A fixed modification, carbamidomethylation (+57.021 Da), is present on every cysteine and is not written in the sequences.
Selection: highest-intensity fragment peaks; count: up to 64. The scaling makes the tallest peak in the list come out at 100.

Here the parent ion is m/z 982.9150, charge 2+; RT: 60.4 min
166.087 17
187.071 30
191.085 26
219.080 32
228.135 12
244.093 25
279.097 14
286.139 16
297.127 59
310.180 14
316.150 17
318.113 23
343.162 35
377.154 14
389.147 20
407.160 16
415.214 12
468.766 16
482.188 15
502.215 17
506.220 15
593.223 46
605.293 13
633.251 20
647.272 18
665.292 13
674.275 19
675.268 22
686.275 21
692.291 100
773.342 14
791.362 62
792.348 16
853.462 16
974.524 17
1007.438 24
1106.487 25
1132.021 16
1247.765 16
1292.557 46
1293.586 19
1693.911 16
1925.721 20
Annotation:
| m/z | ion |
|---|---|
| 166.087 | y1 |
| 297.127 | y2 |
| 187.071 | b2 |
| 593.223 | b5 |
| 692.291 | b6 |
| 791.362 | b7 |
| 1007.438 | b9 |
| 1106.487 | b10 |
| 1292.557 | b12 |
| 674.275 | b6-H2O |
| 675.268 | b6-NH3 |
| 773.342 | b7-H2O |
| 191.085 | int SM-CO |
| 219.080 | int SM |
| 228.135 | int QV |
| 244.093 | int DQ |
| 279.097 | int DY |
| 286.139 | int EVG |
| 316.150 | int VSE |
| 318.113 | int GEM |
| 343.162 | int DQV |
| 389.147 | int GEMA |
| 407.160 | int YDQ |
Sequences that fit:
1. ADYDQVVSEVGEMASSMF (high, 99%)
Chemical formula: C83H125N19O32S2; Calculated mass: 1963.8179 Da; Precursor error: -1.3 ppm; Bond coverage: 9 of 17; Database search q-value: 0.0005; Source protein: H/ACA ribonucleoprotein complex subunit 2 (LOC107793492, A0A1S4A3Y1); Neutral mass: 1963.815 Da

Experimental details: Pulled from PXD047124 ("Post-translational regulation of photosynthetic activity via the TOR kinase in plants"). The sample was obtained from Nicotiana benthamiana. Recorded for this sample: material: leaf. Proteins were digested with trypsin. Acquisition details: instrument Q Exactive, fragmentation HCD.